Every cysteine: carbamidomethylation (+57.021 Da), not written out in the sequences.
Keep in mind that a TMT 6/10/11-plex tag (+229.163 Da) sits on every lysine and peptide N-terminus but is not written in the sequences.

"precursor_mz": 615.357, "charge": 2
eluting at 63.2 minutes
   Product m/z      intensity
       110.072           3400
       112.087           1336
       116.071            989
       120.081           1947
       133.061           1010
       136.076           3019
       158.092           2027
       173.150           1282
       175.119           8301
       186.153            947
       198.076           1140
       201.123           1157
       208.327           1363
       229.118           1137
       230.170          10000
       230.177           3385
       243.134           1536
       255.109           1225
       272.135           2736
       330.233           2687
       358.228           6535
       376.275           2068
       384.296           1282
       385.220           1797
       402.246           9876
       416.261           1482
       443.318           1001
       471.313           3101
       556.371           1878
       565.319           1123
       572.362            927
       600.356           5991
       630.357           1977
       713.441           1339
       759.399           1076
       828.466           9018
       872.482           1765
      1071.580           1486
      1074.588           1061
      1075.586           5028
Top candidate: QIELDLNR
Confidence in the match: 0.99
Competing matches: -
Modified residues: only the fixed ones
Monoisotopic mass: 1228.6978 Da
Intensity explained: 68%
Cleavages seen: 6 of 7
Source protein: TBC1 domain family member 2A (TBC1D2, Q9BYX2)
Species: Homo sapiens
Measured neutral mass: 1228.699 Da
Residues whose order the peaks leave open: L6-N7
Ions assigned: imm. R-17 (112.09); y1-17 (158.09); y1 (175.12); int. LD-28 (201.12); int. LD (229.12); intact tag (230.17); int. IE (243.13); y2-17 (272.14); a1 (330.23); b1 (358.23); y3-17 (385.22); y3 (402.25); a2 (443.32); b2 (471.31); a3 (572.36); b3 (600.36); y5 (630.36); b4 (713.44); y6 (759.40); b5 (828.47); y7 (872.48)

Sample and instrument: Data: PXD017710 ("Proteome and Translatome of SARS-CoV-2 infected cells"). Material from Homo sapiens was analysed. The sample: run type: fraction series; material: cells; fraction: 3. Proteins were cut into peptides with trypsin. Precursors were fragmented using HCD; instrument: Q Exactive HF.